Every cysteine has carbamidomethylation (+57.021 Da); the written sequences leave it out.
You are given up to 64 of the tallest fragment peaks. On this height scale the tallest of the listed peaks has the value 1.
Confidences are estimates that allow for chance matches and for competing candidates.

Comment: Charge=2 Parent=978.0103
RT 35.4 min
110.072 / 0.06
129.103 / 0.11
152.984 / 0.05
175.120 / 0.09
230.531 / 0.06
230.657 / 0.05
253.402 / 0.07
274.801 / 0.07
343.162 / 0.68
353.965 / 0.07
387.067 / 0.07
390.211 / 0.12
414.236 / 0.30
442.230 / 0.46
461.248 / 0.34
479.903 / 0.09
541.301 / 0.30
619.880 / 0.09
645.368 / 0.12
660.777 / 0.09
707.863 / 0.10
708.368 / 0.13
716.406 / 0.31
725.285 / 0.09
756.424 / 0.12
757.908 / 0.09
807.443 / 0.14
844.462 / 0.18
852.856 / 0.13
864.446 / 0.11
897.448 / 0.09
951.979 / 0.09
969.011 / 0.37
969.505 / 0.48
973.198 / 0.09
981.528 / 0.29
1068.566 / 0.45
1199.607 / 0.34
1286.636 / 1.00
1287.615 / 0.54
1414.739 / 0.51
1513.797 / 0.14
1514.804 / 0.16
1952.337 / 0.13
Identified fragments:
110.072 immonium H
175.120 y1
390.211 y3
461.248 y4
541.301 b5
645.368 y6
707.863 y13++
708.368 y13++ M+1
716.406 y7
756.424 b7
844.462 y8
969.011 prec-H2O++
969.505 prec-NH3++
981.528 y9
1068.566 y10
1199.607 y11
1286.636 y12
1414.739 y13
Sequences that fit: {"GDIVRKSMSHQAAIASQR": "90%"}
Mods: none | Elemental formula: C80H139N29O26S | Error: -5.4 ppm | Matched intensity: 57% | From protein: Vacuolar protein sorting-associated protein 26B (VPS26B, Q4G0F5) | Species: Homo sapiens | Observed mass: 1954.006 Da | Stretches of unproven order: G1-R5, A13-I14, S16-Q17

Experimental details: The sample comes from Homo sapiens. Proteolytic enzyme: trypsin. Precursors were fragmented using HCD.